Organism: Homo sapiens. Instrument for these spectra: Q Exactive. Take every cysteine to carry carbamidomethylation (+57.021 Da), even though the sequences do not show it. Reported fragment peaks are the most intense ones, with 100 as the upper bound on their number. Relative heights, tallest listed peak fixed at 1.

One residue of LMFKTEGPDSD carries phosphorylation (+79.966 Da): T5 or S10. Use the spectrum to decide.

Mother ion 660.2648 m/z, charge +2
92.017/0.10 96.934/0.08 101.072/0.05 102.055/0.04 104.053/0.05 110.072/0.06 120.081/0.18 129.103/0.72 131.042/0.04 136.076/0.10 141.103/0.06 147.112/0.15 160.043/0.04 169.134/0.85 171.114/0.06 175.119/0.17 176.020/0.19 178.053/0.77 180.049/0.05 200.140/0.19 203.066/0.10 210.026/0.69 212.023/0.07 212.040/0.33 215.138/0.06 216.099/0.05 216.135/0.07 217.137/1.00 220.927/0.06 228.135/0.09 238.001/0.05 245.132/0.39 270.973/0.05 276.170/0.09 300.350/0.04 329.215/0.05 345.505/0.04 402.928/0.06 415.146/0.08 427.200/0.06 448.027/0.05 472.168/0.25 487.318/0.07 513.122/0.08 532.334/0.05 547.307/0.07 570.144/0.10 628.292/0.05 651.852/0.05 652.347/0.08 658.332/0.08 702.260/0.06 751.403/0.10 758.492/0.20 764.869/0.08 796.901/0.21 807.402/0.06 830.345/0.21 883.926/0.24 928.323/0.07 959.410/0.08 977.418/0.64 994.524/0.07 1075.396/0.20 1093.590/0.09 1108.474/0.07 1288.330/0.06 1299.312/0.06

The signal assigned to y4 at 513.122, y5 at 570.144 and b7 at 807.402 is compatible with S10 and not with T5. The location is S10: LMFKTEGPDS(+79.97)D.

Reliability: 99%
Fragment matches: E immonium (102.055), M immonium (104.053), F immonium (120.081), y2-H3PO4 (203.066), a2 (217.137), b2 (245.132), y4-H3PO4 (415.146), y5-H3PO4 (472.168), y4 (513.122), y5 (570.144), y7-H3PO4 (702.260), b7 (807.402), y8-H3PO4 (830.345), y8 (928.323), y9-H3PO4 (977.418), y9 (1075.396)